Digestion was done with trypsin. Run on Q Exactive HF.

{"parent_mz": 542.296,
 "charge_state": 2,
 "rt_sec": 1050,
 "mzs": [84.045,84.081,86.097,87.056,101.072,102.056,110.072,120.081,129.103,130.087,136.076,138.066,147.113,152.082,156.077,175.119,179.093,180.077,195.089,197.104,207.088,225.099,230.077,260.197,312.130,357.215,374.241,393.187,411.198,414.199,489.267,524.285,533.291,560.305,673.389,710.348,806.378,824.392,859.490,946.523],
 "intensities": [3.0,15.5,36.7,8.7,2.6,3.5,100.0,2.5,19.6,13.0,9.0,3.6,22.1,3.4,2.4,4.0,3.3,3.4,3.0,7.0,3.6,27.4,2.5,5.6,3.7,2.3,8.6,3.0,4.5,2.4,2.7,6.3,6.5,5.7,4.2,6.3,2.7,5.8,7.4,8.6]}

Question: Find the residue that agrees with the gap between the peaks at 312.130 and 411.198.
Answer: Gap of 99.068 observed, consistent with residue mass 99.068 for valine (V).

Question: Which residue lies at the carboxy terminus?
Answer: K (lysine).

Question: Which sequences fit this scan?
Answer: HSSVIADNLK 0.99

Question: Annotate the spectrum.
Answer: 84.081 (Imm-K-17); 86.097 (Imm-L/I); 87.056 (Imm-N); 110.072 (Imm-H); 129.103 (y1-18); 130.087 (y1-17); 147.113 (y1); 197.104 (a2); 207.088 (b2-18); 225.099 (b2); 230.077 (int DN); 260.197 (y2); 312.130 (b3); 357.215 (y3-17); 374.241 (y3); 393.187 (b4-18); 411.198 (b4); 414.199 (int IADN); 489.267 (y4); 524.285 (b5); 533.291 (precursor-18^2); 560.305 (y5); 673.389 (y6); 710.348 (b7); 806.378 (b8-18); 824.392 (b8); 859.490 (y8); 946.523 (y9)

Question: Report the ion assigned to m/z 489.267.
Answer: Identity of m/z 489.267: y4 - the last 4 residues (DNLK), charge 1+.

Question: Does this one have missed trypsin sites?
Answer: Zero missed sites.